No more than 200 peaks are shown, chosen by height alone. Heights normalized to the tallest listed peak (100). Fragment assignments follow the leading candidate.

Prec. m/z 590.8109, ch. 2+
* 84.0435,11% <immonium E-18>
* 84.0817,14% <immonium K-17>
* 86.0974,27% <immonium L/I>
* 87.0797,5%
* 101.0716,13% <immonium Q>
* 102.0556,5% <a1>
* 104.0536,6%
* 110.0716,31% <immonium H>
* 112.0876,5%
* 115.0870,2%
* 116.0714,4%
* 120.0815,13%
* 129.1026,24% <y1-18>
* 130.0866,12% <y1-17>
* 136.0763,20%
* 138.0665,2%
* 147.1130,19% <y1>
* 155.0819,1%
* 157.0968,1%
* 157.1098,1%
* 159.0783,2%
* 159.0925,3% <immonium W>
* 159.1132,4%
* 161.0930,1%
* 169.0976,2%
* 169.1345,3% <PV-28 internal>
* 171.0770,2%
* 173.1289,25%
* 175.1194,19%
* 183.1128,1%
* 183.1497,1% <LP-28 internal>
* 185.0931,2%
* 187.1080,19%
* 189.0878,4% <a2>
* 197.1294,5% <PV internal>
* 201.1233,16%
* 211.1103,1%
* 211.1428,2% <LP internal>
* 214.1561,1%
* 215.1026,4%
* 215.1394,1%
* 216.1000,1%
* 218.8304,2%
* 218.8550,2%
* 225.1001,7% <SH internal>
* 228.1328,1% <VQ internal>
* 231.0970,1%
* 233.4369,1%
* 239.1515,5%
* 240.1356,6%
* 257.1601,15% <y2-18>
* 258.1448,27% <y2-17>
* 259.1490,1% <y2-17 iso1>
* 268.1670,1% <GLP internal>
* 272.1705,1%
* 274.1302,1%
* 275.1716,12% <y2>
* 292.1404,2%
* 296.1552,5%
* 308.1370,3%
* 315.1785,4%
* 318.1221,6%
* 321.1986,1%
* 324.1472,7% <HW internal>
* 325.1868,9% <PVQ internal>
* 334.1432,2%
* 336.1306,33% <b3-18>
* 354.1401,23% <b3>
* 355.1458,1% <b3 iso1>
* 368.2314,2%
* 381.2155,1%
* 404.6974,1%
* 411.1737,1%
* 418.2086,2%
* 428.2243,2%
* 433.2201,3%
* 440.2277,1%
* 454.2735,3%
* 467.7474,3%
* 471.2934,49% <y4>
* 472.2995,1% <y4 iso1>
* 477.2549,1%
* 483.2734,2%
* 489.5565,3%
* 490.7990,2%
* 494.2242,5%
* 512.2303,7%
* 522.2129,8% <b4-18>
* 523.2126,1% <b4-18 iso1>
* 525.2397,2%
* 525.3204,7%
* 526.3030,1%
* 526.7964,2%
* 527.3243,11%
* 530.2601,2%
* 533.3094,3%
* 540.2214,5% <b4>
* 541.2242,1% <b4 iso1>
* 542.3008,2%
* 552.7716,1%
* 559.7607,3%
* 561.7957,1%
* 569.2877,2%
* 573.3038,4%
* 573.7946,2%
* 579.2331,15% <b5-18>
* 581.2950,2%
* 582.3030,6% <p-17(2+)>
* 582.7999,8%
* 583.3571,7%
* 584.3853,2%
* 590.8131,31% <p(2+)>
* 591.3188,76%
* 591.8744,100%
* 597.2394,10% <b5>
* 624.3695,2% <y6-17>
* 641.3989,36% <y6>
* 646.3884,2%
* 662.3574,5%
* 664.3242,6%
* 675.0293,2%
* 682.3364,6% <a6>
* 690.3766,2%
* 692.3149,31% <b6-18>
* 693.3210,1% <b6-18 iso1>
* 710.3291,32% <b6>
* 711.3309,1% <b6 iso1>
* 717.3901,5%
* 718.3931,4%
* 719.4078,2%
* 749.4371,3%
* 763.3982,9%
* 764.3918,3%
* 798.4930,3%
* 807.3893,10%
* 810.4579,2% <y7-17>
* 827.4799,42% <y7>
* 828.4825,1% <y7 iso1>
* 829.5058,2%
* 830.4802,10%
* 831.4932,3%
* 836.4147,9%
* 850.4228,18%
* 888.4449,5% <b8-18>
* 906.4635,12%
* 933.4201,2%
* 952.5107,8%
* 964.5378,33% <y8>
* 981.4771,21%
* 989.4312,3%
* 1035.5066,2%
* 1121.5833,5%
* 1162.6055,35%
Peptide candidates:
#1 ESHWGLPVQK [99%]
Mods: none | Monoisotopic mass: 1179.6037 Da | Precursor mass error: +3.0 ppm | Share of listed intensity explained: 49% | Bond coverage: 7 of 9 | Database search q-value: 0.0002 | Residues the ladder does not order: E1-S2, P7-V8

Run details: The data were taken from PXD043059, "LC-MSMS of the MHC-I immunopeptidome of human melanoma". Sample species: Homo sapiens. Sample conditions: extract: MHC class I immunoprecipitated peptides. Undigested sample; no protease applied. The instrument in this experiment was orbitrap.